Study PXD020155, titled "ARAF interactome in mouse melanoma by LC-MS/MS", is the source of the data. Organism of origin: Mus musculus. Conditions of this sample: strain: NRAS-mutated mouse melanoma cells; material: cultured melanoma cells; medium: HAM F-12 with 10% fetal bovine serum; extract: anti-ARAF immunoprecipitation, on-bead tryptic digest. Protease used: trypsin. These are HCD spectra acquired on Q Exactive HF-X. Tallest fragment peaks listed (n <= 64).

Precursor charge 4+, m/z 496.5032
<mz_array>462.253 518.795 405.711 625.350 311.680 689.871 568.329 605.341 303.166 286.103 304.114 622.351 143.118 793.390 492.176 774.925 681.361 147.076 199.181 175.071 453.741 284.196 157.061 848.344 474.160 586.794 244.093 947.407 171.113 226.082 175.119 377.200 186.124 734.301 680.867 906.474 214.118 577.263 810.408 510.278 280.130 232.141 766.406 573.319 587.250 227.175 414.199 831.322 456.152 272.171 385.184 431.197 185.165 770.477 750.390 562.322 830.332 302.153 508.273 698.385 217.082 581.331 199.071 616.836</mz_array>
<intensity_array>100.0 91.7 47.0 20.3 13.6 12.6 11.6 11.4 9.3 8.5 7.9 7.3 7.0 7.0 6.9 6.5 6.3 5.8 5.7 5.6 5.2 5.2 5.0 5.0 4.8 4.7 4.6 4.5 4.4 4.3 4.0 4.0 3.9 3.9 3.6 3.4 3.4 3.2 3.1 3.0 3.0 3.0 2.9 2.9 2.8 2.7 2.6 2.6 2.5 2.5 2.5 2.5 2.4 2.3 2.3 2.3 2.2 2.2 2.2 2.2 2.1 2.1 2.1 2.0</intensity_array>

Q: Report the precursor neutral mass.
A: 1981.984 Da, where the mass equals 4 times (m/z − 1.00728).

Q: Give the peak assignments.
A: 143.118 [GI-CO internal], 147.076 [a2], 157.061 [b2-H2O], 171.113 [GI internal], 175.071 [b2], 175.119 [y1], 186.124 [NV-CO internal], 199.071 [SE-H2O internal], 199.181 [IL-CO internal], 214.118 [NV internal], 217.082 [SE internal], 226.082 [EN-H2O internal], 227.175 [IL internal], 232.141 [y2], 244.093 [EN internal], 284.196 [ILG internal], 286.103 [b3-H2O], 302.153 [MGI internal], 303.166 [y5-NH3²⁺], 304.114 [b3], 311.680 [y5²⁺], 377.200 [y6²⁺], 405.711 [y7²⁺], 414.199 [GIEN internal], 431.197 [EMGI internal], 453.741 [y8-NH3²⁺], 462.253 [y8²⁺], 474.160 [b5-H2O], 492.176 [b5], 508.273 [y4-NH3], 510.278 [y9-NH3²⁺], 518.795 [y9²⁺], 568.329 [y10²⁺], 587.250 [b6-H2O], 616.836 [y11-NH3²⁺], 622.351 [y5], 625.350 [y11²⁺], 680.867 [y12-H2O²⁺], 681.361 [y12-NH3²⁺], 689.871 [y12²⁺], 734.301 [b7], 766.406 [y14-NH3²⁺], 774.925 [y14²⁺], 793.390 [y7-NH3], 810.408 [y7], 830.332 [b8-H2O], 831.322 [b8-NH3], 848.344 [b8], 906.474 [y8-NH3], 947.407 [b9]

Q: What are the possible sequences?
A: SSEMGIENVILGMPHRGR
Estimated confidence: high, 99%

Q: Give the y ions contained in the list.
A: y1, y2, y5, y6, y7, y8, y9, y10, y11, y12 and y14.

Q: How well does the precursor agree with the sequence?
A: Taking 496.5029 as the calculated m/z, the error equals +0.6 ppm.

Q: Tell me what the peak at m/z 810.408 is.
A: For m/z 810.408, the assignment is y7: the last 7 residues (GMPHRGR), charge 1+.

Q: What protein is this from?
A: 2-oxoglutarate dehydrogenase-like, mitochondrial (Ogdhl, E9Q7L0), residues 303 to 320.